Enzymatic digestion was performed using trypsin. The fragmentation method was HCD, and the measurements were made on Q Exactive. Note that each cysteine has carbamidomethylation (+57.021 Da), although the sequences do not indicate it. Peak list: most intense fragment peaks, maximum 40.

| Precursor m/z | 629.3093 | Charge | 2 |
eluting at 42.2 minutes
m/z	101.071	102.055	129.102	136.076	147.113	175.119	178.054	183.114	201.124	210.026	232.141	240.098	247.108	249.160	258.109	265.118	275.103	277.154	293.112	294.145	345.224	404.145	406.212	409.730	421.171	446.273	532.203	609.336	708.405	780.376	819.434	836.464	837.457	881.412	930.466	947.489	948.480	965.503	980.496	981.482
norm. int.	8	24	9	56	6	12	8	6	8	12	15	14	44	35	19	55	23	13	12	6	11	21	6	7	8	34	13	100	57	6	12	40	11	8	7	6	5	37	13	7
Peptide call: EYEQVYTLGR
ID confidence: secure, 99%
PTMs: none
Molecular formula: C56H84N14O19
Precursor error: +0.3 ppm
Explained intensity: 74%
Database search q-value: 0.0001
Neutral mass: 1256.604 Da
Residues whose order the peaks leave open: E1-Y2
Peak assignments:
y5	609.336
y6	708.405
imm. Y	136.076
a2	265.118
y7	836.464
y8	965.503
y4	446.273
a1	102.055
b2-H2O	275.103
b3-H2O	404.145
EQ internal	258.109
y2	232.141
EQ-H2O internal	240.098
b4-H2O	532.203
y7-NH3	819.434
b2	293.112
y1	175.119
y3	345.224
YEQ internal	421.171
imm. Q	101.071
y7-H2O(2+)	409.730
y8-H2O	947.489
y8-NH3	948.480